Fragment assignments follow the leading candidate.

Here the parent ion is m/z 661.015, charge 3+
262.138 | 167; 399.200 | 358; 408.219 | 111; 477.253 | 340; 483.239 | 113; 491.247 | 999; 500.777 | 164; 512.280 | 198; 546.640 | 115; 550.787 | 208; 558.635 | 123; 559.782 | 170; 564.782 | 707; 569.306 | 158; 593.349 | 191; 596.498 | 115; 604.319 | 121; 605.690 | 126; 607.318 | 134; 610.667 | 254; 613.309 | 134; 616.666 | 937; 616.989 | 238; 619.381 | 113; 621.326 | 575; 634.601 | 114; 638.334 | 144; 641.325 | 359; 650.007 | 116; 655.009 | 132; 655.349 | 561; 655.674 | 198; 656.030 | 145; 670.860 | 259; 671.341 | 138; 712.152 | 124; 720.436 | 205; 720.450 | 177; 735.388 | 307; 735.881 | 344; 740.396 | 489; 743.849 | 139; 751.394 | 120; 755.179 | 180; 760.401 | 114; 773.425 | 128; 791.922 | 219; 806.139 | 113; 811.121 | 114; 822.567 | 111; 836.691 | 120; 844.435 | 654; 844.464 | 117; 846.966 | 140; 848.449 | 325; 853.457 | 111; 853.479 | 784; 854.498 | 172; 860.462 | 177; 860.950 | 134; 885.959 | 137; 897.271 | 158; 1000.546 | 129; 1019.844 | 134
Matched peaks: 262.138 is y2 | 399.200 is y3 | 512.280 is y4 | 641.325 is y5 | 740.396 is y6 | 853.479 is y7 | 1000.546 is y8 | 500.777 is y8²⁺ | 569.306 is y9²⁺ | 848.449 is y14²⁺ | 844.435 is b7 | 491.247 is b8²⁺ | 564.782 is b9²⁺ | 621.326 is b10²⁺ | 670.860 is b11²⁺ | 735.388 is b12²⁺ | 791.922 is b13²⁺ | 860.462 is b14²⁺ | 655.009 is parent-H2O³⁺ | 655.349 is parent-NH3³⁺
Best match: ERPVFTNHFLVELHKD
Match confidence: 0.99
Calculated mass: 1980.0217 Da
Share of listed intensity explained: 51%
Bond coverage: 9 of 15
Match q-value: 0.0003
Protein: Neuroendocrine convertase 2 (Pcsk2, P21661)
Protein positions: 25-40
Protein's organism: Mus musculus
Order not shown by the fragments: E1-R2, P3-N7, K15-D16

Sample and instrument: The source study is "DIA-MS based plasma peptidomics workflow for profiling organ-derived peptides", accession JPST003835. The biological source of the sample is Mus musculus. Conditions of this sample: material: hippocampus; extract: endogenous peptide extract. The workflow contained no protease digestion step. The peptides were measured on timsTOF HT.